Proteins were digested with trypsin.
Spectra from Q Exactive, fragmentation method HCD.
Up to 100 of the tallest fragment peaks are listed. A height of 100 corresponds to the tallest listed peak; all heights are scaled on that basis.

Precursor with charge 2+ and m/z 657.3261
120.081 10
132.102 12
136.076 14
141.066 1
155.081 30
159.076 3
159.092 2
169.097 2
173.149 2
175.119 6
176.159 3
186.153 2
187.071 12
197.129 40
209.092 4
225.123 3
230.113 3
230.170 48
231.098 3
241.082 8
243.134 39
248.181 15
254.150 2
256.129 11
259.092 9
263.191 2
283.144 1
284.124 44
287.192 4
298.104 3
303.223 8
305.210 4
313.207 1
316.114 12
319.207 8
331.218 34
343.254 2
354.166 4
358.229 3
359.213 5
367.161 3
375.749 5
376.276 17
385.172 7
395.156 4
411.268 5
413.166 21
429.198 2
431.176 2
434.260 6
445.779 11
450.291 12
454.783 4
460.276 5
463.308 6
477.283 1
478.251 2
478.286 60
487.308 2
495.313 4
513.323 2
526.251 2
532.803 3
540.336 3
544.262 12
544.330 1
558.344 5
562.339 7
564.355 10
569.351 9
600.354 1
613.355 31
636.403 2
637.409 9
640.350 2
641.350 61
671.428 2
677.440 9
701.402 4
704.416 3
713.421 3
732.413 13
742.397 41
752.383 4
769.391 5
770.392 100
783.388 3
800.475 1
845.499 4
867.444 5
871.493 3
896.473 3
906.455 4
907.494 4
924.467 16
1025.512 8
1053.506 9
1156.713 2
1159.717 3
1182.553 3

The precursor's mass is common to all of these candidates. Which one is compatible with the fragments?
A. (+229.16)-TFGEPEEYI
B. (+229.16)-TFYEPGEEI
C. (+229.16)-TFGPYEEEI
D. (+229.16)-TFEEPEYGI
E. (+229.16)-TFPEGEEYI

The peptide is (+229.16)-TFYEPGEEI (B). Matched b and y ions stand at 4 for A, 10 for B, 6 for C, 4 for D and 4 for E.

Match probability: 0.99
Peak identities:
F immonium	120.08
y1	132.10
Y immonium	136.08
internal-PG	155.08
internal-GE-28	159.08
internal-GE	187.07
cleaved tag	230.17
internal-EE-28	231.10
internal-EE-18	241.08
y2-18	243.13
internal-EE	259.09
internal-EPG	284.12
internal-GEE-18	298.10
a1	303.22
internal-GEE	316.11
b1	331.22
internal-EPGE	413.17
y4-18	429.20
a2	450.29
b2-18	460.28
b2	478.29
y5-18	526.25
y5	544.26
a3	613.36
b3	641.35
a4	742.40
b4-18	752.38
b4	770.39
b5	867.44
a6	896.47
b6-18	906.46
b6	924.47
a7	1025.51
b7	1053.51
b8	1182.55